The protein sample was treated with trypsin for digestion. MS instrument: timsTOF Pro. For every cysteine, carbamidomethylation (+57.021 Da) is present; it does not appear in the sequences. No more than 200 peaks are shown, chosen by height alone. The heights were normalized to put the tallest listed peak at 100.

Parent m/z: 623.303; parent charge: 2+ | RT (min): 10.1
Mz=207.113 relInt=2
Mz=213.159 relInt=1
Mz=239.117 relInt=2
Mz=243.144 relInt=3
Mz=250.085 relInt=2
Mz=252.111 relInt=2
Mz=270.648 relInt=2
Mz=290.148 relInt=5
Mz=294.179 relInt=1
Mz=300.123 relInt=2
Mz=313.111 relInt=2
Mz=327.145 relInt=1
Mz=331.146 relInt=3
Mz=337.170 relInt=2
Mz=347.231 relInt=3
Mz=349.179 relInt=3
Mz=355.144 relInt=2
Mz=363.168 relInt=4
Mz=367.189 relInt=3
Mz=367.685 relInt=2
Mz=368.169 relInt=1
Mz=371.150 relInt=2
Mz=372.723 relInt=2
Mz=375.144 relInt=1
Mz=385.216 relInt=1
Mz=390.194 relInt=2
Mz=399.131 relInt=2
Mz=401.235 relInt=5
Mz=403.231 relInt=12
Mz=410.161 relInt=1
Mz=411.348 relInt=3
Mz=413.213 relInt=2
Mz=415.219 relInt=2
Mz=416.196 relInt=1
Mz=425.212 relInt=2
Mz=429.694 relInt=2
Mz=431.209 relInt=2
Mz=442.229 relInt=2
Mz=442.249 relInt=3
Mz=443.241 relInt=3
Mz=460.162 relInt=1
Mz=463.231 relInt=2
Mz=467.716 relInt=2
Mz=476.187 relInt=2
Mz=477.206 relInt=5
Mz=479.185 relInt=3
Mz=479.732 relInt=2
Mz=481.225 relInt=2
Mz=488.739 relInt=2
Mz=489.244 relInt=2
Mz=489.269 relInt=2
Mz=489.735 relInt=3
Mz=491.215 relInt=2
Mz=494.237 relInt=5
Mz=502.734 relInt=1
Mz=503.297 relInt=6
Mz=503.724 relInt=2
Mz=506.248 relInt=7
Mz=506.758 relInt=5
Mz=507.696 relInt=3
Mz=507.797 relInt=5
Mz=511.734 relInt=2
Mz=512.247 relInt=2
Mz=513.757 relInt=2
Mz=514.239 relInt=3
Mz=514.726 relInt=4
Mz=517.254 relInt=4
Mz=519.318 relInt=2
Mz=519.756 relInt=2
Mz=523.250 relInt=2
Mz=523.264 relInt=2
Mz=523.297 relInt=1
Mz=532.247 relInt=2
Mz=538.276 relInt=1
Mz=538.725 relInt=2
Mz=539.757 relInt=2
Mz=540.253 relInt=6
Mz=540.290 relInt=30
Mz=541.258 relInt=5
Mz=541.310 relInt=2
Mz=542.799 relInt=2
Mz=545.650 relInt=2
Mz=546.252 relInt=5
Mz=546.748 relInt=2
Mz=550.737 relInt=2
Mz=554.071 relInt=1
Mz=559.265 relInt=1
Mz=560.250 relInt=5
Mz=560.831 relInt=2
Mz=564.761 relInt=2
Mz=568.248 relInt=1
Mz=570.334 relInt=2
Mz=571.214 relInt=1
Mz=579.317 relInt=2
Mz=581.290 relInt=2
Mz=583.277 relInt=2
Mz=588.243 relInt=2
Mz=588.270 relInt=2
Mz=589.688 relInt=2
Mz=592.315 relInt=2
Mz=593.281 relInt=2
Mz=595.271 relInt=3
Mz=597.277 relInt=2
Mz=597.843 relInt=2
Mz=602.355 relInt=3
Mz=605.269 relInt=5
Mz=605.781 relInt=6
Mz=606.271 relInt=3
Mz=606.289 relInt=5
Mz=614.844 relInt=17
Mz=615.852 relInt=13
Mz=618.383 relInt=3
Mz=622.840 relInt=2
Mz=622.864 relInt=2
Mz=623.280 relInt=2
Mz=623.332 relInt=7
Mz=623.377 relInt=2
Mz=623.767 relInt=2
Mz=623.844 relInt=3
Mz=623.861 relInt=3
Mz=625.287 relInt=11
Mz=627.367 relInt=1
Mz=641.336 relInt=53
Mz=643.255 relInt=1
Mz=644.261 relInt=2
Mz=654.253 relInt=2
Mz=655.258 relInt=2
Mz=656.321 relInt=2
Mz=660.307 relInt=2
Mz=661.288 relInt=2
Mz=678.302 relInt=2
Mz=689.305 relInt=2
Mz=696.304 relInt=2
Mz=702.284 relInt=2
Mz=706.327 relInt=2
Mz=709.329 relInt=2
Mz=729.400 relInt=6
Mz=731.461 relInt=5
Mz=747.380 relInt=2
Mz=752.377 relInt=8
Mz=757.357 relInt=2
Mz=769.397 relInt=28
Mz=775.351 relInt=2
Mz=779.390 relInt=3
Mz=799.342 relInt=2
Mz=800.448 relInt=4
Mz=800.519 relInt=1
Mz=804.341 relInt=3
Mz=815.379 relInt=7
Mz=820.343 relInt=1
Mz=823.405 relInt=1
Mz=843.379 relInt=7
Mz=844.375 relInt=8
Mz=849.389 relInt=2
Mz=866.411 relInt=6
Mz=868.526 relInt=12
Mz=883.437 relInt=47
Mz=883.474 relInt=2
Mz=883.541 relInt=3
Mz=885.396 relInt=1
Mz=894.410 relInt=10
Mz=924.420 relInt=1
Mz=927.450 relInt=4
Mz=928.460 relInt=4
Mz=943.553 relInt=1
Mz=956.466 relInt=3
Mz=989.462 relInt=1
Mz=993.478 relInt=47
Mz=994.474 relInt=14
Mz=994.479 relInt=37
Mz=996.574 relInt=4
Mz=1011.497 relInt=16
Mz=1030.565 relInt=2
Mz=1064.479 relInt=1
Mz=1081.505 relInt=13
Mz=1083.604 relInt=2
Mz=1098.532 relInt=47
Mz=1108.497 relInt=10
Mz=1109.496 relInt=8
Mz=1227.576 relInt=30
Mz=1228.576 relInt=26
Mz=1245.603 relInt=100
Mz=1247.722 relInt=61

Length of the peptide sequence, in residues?
Its length is 10 residues.

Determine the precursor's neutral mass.
Evaluating 2 × (m/z − 1.00728) gives 1244.591 Da.

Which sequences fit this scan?
FSQNQTHLDR (99%)

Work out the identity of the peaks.
290.148  y2 +DR
403.231  y3 +L
540.290  y4 +H
641.336  y5 +T
769.397  y6 +Q
883.437  y7 +N
442.229  y7++
1011.497  y8 +Q
506.248  y8++
1098.532  y9 +S
363.168  b3 +FSQ
477.206  b4 +N
605.269  b5 +Q
706.327  b6 +T
843.379  b7 +H
956.466  b8 +L
385.216  y3-H2O
523.264  y4-NH3
752.377  y6-NH3
866.411  y7-NH3
993.478  y8-H2O
1081.505  y9-NH3
588.243  b5-NH3
207.113  a2
815.379  a7
928.460  a8
1245.603  precursor
606.271  b5 13C
994.474  y8-H2O 13C
994.479  y8-H2O 13C